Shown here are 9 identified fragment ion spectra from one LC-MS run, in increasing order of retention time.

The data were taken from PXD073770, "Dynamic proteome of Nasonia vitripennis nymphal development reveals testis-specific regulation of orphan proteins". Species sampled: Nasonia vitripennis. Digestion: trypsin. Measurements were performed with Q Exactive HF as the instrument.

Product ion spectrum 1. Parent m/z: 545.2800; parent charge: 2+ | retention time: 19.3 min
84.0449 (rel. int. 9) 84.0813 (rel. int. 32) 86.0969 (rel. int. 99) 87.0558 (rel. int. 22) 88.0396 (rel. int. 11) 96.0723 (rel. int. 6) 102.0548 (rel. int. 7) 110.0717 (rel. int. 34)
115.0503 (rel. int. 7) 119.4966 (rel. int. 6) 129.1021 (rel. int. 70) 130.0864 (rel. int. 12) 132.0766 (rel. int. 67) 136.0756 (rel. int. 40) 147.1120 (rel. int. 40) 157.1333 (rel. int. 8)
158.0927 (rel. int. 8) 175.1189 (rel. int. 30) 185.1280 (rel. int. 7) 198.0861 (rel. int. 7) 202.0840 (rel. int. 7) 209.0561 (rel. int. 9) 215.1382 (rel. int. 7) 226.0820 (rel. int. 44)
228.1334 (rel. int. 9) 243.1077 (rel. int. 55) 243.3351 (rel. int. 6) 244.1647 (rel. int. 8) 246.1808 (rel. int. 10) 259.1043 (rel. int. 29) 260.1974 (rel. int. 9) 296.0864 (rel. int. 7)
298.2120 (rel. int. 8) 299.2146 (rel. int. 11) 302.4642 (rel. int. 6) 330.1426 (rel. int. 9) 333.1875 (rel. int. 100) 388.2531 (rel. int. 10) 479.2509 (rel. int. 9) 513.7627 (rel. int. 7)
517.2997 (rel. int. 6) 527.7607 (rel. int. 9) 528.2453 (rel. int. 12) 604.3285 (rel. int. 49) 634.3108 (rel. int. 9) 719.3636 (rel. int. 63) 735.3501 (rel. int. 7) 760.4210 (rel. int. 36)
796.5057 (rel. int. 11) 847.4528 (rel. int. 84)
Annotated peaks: 147.1120 [y1 +K] | 260.1974 [y2 +L] | 388.2531 [y4 +GA] | 517.2997 [y5 +E] | 604.3285 [y6 +S] | 760.4210 [y8 +GV] | 847.4528 [y9 +S] | 243.1077 [b2 +NQ] | 330.1426 [b3 +S] | 129.1021 [y1-H2O] | 130.0864 [y1-NH3] | 479.2509 [y10-H2O(2+)] | 226.0820 [b2-NH3] | 87.0558 [a1] | 157.1333 [int(AL-CO)] | 185.1280 [int(AL)] | 84.0449 [E-H2O immonium] | 84.0813 [K-NH3 immonium] | 86.0969 [L/I immonium] | 102.0548 [E immonium]
Candidates, best first: {"NQSGVSEGALK": "secure, 99%"}
Calculated mass: 1088.5462 Da; Mass error: -0.7 ppm; Precursor neutral mass: 1088.545 Da

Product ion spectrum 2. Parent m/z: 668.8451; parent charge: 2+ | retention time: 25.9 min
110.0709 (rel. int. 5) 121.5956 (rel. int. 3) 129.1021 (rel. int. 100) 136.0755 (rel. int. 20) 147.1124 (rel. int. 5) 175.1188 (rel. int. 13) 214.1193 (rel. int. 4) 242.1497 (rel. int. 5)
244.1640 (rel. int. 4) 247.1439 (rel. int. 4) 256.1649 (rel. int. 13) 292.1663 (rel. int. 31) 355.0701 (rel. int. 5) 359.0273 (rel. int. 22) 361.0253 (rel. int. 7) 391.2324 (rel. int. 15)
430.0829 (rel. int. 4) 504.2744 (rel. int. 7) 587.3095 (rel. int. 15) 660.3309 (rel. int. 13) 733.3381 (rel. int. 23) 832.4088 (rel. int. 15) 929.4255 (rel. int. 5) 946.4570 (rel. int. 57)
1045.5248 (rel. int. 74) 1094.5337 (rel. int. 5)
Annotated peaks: 175.1188 [y1 +R] | 504.2744 [y4 +ETV] | 733.3381 [y6 +ND] | 832.4088 [y7 +V] | 946.4570 [y8 +N] | 1045.5248 [y9 +V] | 587.3095 [y10(2+) +K] | 292.1663 [b2 +YK] | 391.2324 [b3 +V] | 929.4255 [y8-NH3] | 660.3309 [p-NH3(2+)] | 214.1193 [int(VN)] | 136.0755 [Y immonium]
Candidates, best first: {"YKVNVNDETVR": "secure, 99%"}
Calculated mass: 1335.6783 Da; Mass error: -2.0 ppm; Protein match: Uncharacterized protein (100123820, A0A7M7G8W7); Precursor neutral mass: 1335.676 Da

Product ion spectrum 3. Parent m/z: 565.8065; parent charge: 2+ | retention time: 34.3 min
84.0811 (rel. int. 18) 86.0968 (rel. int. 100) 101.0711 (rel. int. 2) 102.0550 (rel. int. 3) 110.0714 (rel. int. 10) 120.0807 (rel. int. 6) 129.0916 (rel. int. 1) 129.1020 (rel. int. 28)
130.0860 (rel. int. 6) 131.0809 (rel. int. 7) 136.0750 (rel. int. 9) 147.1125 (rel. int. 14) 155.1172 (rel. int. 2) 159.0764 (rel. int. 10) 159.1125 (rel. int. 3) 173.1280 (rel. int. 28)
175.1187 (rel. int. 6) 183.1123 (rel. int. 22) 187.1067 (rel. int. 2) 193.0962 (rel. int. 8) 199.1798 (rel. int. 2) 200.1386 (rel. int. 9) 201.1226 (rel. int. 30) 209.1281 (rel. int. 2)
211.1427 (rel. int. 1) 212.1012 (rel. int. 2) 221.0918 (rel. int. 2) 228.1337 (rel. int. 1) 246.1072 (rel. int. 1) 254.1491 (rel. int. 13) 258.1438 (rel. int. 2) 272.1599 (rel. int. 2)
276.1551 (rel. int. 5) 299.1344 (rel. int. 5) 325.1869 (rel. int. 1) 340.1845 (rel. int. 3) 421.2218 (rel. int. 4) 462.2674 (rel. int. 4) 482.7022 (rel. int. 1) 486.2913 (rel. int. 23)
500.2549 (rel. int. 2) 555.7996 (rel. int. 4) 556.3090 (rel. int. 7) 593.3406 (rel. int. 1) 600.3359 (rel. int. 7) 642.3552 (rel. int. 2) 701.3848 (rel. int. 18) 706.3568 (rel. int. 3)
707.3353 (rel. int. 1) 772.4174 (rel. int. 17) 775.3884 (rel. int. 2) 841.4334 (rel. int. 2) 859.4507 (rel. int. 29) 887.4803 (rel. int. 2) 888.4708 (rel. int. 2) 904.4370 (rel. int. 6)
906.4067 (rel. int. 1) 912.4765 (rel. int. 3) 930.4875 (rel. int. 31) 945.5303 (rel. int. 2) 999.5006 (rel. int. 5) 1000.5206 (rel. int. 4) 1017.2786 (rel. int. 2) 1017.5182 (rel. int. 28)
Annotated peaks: 147.1125 [y1 +K] | 276.1551 [y2 +E] | 486.2913 [y4 +PL] | 600.3359 [y5 +N] | 701.3848 [y6 +T] | 772.4174 [y7 +A] | 859.4507 [y8 +S] | 930.4875 [y9 +A] | 1017.5182 [y10 +S] | 201.1226 [b2 +IS] | 272.1599 [b3 +A] | 129.1020 [y1-H2O] | 130.0860 [y1-NH3] | 258.1438 [y2-H2O] | 841.4334 [y8-H2O] | 421.2218 [y8-H2O(2+)] | 912.4765 [y9-H2O] | 999.5006 [y10-H2O] | 500.2549 [y10-H2O(2+)] | 183.1123 [b2-H2O] | 254.1491 [b3-H2O] | 173.1280 [a2] | 131.0809 [int(SA-CO)] | 159.0764 [int(SA)] | 211.1427 [int(PL)] | 212.1012 [int(NP)] | 246.1072 [int(SAS)] | 325.1869 [int(NPL)] | 340.1845 [int(PLE)] | 84.0811 [K-NH3 immonium] | 86.0968 [L/I immonium] | 102.0550 [E immonium]
Candidates, best first: {"ISASATNPLEK": "secure, 99%"}
Calculated mass: 1129.5979 Da; Mass error: +0.5 ppm; Protein match: UTP--glucose-1-phosphate uridylyltransferase (100122586, A0A7M7GF71); Precursor neutral mass: 1129.598 Da

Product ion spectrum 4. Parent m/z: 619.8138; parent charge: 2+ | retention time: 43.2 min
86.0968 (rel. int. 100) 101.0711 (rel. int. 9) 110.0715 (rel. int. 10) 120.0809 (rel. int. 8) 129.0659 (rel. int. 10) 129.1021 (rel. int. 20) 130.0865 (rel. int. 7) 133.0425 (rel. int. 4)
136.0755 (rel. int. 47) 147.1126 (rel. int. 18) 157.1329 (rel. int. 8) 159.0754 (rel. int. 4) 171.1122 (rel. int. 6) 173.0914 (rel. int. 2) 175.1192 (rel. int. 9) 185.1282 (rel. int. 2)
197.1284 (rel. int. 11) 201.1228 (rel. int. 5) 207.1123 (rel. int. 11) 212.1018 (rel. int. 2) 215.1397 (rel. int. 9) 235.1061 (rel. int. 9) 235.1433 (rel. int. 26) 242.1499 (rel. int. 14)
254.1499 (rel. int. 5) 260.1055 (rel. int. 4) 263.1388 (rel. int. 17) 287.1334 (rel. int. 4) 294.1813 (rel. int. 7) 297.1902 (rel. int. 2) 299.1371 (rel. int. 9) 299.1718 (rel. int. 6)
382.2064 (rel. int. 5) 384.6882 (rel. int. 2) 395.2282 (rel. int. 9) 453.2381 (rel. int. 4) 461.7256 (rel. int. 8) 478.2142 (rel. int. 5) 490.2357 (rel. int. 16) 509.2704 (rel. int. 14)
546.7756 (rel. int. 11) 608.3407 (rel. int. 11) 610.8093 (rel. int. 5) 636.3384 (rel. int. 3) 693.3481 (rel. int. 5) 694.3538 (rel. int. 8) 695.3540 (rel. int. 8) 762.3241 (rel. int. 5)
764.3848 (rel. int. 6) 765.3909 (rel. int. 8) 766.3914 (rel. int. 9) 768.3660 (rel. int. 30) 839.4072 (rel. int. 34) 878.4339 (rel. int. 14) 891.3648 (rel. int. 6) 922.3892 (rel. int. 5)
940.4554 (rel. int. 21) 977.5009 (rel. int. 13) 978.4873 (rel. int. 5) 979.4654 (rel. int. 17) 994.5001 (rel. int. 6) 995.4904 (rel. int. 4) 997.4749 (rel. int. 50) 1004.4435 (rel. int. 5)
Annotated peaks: 147.1126 [y1 +K] | 294.1813 [y2 +F] | 395.2282 [y3 +T] | 509.2704 [y4 +N] | 608.3407 [y5 +V] | 768.3660 [y6 +C(cam)] | 384.6882 [y6(2+)] | 839.4072 [y7 +A] | 940.4554 [y8 +T] | 997.4749 [y9 +G] | 129.0659 [b2 +GA] | 242.1499 [b3 +L] | 299.1718 [b4 +G] | 129.1021 [y1-H2O] | 130.0865 [y1-NH3] | 461.7256 [y8-H2O(2+)] | 979.4654 [y9-H2O] | 490.2357 [y9-H2O(2+)] | 546.7756 [y10-H2O(2+)] | 382.2064 [b5-H2O] | 101.0711 [a2] | 610.8093 [p-H2O(2+)] | 157.1329 [int(AL-CO)] | 159.0754 [int(GT)] | 171.1122 [int(LG)] | 173.0914 [int(TA)] | 185.1282 [int(AL)] | 260.1055 [int(C(cam)V)] | 86.0968 [L/I immonium] | 120.0809 [F immonium] | 133.0425 [C(cam) immonium]
Candidates, best first: {"GALGTAC(cam)VNTFK": "secure, 99%"}
Calculated mass: 1237.6125 Da; Mass error: +0.4 ppm; Protein match: Dihydropteridine reductase (100114241, A0A7M7G7Z3); Precursor neutral mass: 1237.613 Da

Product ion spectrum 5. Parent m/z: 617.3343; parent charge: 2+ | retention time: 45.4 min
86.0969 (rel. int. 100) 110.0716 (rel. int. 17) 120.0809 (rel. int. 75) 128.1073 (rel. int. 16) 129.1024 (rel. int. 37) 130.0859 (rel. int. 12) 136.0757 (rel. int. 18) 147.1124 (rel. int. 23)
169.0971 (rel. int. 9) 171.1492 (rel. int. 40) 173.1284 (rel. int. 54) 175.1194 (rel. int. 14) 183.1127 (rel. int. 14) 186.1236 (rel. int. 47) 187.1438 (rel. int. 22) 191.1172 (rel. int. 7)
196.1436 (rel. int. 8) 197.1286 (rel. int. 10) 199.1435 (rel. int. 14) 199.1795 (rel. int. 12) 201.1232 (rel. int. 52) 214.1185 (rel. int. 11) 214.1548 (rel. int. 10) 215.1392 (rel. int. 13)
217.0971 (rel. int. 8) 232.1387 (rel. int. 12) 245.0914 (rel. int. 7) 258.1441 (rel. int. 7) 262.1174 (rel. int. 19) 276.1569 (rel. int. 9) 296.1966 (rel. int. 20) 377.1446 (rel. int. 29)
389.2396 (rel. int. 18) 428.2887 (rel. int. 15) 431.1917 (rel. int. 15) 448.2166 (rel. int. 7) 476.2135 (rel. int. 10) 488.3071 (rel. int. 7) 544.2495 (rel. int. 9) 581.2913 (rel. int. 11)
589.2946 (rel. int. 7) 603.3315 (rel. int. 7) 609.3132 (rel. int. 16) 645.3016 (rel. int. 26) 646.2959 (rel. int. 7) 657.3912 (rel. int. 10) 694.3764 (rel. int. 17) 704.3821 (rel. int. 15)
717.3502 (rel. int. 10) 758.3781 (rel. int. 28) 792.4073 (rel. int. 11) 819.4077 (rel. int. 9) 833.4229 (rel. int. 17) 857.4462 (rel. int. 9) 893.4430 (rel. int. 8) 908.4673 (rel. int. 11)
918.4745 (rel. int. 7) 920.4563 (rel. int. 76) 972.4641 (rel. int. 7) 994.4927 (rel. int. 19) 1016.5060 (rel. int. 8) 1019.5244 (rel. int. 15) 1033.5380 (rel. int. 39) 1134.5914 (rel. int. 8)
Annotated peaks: 147.1124 [y1 +K] | 276.1569 [y2 +E] | 389.2396 [y3 +I] | 488.3071 [y4 +V] | 603.3315 [y5 +D] | 704.3821 [y6 +T] | 833.4229 [y7 +E] | 920.4563 [y8 +S] | 1033.5380 [y9 +I] | 1134.5914 [y10 +T] | 201.1232 [b2 +VT] | 129.1024 [y1-H2O] | 130.0859 [y1-NH3] | 258.1441 [y2-H2O] | 1016.5060 [y9-NH3] | 183.1127 [b2-H2O] | 296.1966 [b3-H2O] | 173.1284 [a2] | 86.0969 [L/I immonium]
Candidates, best first: {"VTISETDVIEK": "secure, 99%"}
Calculated mass: 1232.6500 Da; Mass error: +3.3 ppm; Protein match: Eukaryotic translation initiation factor 4 gamma 3-like (A0A7M6UG08); Precursor neutral mass: 1232.654 Da
Another precursor seems to contribute: FNDVITSM(ox)YK [z=2] - 262.1174 [b2] | 377.1446 [b3] | 476.2135 [b4] | 589.2946 [b5] | 758.3781 [y6] | 857.4462 [y7] | 972.4641 [y8]

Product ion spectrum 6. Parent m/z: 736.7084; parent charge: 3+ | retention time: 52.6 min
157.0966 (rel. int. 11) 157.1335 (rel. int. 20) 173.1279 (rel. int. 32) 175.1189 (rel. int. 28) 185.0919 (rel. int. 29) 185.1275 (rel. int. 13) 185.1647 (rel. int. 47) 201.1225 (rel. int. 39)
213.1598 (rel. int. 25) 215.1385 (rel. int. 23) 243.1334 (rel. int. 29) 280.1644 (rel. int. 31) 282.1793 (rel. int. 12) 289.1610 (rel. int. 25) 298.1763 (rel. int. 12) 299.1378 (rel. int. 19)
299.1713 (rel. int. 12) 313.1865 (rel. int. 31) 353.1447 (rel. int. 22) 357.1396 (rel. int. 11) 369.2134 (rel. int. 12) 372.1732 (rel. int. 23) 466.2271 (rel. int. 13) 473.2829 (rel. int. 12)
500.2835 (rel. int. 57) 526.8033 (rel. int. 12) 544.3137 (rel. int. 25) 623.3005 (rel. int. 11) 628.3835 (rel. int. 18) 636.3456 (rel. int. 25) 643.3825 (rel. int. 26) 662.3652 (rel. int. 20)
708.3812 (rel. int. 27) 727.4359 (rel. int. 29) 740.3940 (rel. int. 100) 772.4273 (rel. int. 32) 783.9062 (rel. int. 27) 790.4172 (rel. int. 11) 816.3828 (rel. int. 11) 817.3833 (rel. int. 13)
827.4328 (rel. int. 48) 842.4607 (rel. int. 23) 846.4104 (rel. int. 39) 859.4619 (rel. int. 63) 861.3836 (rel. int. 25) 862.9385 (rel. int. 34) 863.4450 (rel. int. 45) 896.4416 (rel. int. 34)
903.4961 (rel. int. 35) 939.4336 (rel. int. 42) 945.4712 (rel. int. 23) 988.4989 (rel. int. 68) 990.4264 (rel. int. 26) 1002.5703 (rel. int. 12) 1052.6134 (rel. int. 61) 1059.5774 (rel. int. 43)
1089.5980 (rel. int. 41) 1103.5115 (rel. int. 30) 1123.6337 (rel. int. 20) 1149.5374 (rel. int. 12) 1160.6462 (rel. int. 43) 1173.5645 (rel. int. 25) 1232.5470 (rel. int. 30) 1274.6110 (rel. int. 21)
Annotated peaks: 175.1189 [y1 +R] | 500.2835 [y4 +PVE] | 628.3835 [y5 +K] | 727.4359 [y6 +V] | 842.4607 [y7 +D] | 1052.6134 [y9 +PI] | 526.8033 [y9(2+)] | 1123.6337 [y10 +A] | 740.3940 [y14(2+)] | 783.9062 [y15(2+) +S] | 827.4328 [y16(2+) +S] | 862.9385 [y17(2+) +A] | 353.1447 [b4-H2O] | 466.2271 [b5-H2O] | 846.4104 [b18-NH3(2+)] | 280.1644 [int(PSI-H2O)] | 282.1793 [int(API)] | 298.1763 [int(PSI)] | 357.1396 [int(PSGD)] | 369.2134 [int(APSI)] | 863.4450 [y17(2+) 13C]
Candidates, best first: {"DAPSIASSPSGDAPIDVKPVER": "secure, 99%"}
Calculated mass: 2207.1070 Da; Mass error: -1.6 ppm; Precursor neutral mass: 2207.103 Da

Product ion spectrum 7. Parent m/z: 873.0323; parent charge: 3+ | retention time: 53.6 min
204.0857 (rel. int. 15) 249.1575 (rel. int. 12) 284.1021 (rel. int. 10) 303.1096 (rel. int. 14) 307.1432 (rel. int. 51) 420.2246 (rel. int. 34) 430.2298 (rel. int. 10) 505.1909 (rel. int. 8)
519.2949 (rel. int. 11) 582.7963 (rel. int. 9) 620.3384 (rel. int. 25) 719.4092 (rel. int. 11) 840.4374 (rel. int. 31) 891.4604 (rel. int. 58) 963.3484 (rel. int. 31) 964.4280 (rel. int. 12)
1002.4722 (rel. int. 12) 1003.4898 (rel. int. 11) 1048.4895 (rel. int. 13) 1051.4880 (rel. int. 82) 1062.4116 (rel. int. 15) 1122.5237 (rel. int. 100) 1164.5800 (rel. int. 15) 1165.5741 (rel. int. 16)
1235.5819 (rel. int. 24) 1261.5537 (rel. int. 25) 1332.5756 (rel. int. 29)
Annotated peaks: 307.1432 [y2 +C(cam)K] | 420.2246 [y3 +I] | 519.2949 [y4 +V] | 620.3384 [y5 +T] | 719.4092 [y6 +V] | 891.4604 [y8 +GD] | 1051.4880 [y9 +C(cam)] | 1122.5237 [y10 +A] | 963.3484 [b10] | 1062.4116 [b11 +V] | 505.1909 [int(C(cam)C(cam)IA)]
Candidates, best first: {"SGDGKDGEGC(cam)VC(cam)C(cam)IAC(cam)GDVTVIC(cam)K": "probable, 90%"}
Calculated mass: 2616.0747 Da; Mass error: +0.2 ppm; Protein match: Disintegrin domain-containing protein (100121860, A0A7M7G6Z2); Precursor neutral mass: 2616.075 Da

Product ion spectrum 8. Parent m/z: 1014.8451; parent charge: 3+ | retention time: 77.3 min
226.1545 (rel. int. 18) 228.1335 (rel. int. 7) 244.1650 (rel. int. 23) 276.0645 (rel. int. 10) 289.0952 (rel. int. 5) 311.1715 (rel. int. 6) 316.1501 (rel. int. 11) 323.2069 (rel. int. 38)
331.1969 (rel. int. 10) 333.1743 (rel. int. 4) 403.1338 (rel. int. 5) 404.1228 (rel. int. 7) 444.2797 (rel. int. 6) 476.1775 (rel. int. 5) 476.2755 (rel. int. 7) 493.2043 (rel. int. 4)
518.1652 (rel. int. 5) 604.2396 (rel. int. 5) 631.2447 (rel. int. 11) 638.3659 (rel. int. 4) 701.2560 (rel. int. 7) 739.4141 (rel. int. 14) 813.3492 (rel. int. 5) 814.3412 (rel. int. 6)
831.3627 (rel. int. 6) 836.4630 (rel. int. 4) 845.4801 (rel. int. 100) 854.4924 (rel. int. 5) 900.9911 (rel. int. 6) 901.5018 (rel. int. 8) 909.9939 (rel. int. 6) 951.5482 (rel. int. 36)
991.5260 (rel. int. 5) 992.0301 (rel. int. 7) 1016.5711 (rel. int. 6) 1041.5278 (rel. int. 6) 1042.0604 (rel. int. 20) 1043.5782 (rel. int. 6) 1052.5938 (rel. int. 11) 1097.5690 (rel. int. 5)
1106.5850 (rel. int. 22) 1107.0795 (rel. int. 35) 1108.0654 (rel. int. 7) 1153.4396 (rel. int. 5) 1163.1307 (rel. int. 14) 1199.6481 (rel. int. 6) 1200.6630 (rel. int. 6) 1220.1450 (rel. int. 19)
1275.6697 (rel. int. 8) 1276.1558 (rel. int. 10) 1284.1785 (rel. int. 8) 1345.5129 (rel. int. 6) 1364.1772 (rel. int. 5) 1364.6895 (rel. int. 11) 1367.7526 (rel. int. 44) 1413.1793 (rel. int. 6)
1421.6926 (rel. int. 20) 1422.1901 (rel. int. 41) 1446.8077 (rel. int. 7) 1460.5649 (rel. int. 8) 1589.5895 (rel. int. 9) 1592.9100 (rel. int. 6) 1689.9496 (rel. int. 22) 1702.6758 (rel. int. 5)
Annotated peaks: 244.1650 [y2 +PK] | 331.1969 [y3 +S] | 444.2797 [y4 +L] | 854.4924 [y8] | 951.5482 [y9 +P] | 476.2755 [y9(2+)] | 1052.5938 [y10 +T] | 1199.6481 [y11 +F] | 1367.7526 [y13 +PA] | 1592.9100 [y15 +PK] | 1689.9496 [y16 +P] | 845.4801 [y16(2+)] | 909.9939 [y17(2+) +E] | 991.5260 [y18(2+) +Y] | 1042.0604 [y19(2+) +T] | 1106.5850 [y20(2+) +E] | 1163.1307 [y21(2+) +L] | 1220.1450 [y22(2+) +N] | 1284.1785 [y23(2+) +Q] | 1364.1772 [y24(2+) +C(cam)] | 1421.6926 [y25(2+) +D] | 316.1501 [b3 +TVD] | 476.1775 [b4 +C(cam)] | 604.2396 [b5 +Q] | 831.3627 [b7 +NL] | 226.1545 [y2-H2O] | 739.4141 [y14-H2O(2+)] | 836.4630 [y16-H2O(2+)] | 900.9911 [y17-H2O(2+)] | 901.5018 [y17-NH3(2+)] | 1097.5690 [y20-H2O(2+)] | 1275.6697 [y23-NH3(2+)] | 1413.1793 [y25-NH3(2+)] | 701.2560 [b6-NH3] | 813.3492 [b7-H2O] | 814.3412 [b7-NH3] | 228.1335 [int(NL)] | 276.0645 [int(DC(cam))] | 289.0952 [int(C(cam)Q)] | 323.2069 [int(PPK)] | 404.1228 [int(DC(cam)Q)] | 518.1652 [int(DC(cam)QN)] | 638.3659 [int(PPKPAF)] | 992.0301 [y18(2+) 13C] | 1107.0795 [y20(2+) 13C] | 1364.6895 [y24(2+) 13C] | 1422.1901 [y25(2+) 13C]
Candidates, best first: {"TVDC(cam)QNLETYEPPKPAFTPPALELSPK": "secure, 99%"}
Calculated mass: 3041.5056 Da; Mass error: +2.6 ppm; Protein match: MICOS complex subunit MIC60 (100123668, A0A7M7LUE4); Precursor neutral mass: 3041.513 Da

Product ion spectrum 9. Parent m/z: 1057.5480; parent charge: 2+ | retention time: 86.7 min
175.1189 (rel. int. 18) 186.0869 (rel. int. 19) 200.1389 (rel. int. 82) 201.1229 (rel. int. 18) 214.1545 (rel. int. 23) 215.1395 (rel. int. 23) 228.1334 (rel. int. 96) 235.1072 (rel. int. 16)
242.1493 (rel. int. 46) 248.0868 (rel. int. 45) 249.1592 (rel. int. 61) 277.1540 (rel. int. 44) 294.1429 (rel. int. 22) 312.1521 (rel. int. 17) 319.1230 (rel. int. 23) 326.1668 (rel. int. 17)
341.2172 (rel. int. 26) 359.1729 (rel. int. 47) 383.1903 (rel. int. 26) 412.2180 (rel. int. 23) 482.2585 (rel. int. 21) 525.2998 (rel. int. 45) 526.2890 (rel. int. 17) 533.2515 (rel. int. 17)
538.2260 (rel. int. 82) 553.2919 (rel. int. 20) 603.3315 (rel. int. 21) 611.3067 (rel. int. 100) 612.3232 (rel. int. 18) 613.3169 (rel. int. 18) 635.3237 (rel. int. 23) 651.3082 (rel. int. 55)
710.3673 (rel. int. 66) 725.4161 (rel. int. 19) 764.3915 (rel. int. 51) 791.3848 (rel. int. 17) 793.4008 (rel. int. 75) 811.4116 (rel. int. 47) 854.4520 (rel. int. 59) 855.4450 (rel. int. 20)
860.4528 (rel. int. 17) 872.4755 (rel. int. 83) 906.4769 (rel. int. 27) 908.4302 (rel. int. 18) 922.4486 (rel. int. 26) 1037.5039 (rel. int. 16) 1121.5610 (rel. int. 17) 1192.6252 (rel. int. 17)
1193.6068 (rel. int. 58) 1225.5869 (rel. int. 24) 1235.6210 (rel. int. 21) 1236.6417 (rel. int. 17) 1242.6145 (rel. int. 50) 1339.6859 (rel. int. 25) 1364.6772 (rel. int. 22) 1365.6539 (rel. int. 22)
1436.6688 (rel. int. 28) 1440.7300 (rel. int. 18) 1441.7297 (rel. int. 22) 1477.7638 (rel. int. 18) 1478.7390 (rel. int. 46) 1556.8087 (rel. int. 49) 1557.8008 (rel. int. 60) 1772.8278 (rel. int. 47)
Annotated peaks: 248.0868 [y2 +ND] | 319.1230 [y3 +A] | 533.2515 [y5 +TI] | 1242.6145 [y12] | 242.1493 [b2 +QI] | 872.4755 [b8] | 1225.5869 [y12-NH3] | 326.1668 [b3-NH3] | 412.2180 [b4-H2O] | 525.2998 [b5-H2O] | 526.2890 [b5-NH3] | 613.3169 [b6-NH3] | 725.4161 [b7-H2O] | 854.4520 [b8-H2O] | 855.4450 [b8-NH3] | 1236.6417 [b12-H2O] | 214.1545 [a2] | 383.1903 [int(EPGV)] | 482.2585 [int(PGVEV)]
Candidates, best first: {"QITSISLEPGVEVEVTIAND": "probable, 90%"}
Calculated mass: 2113.0790 Da; Mass error: +1.1 ppm; Protein match: Small ribosomal subunit protein uS10 (A0A7M7GI88); Precursor neutral mass: 2113.081 Da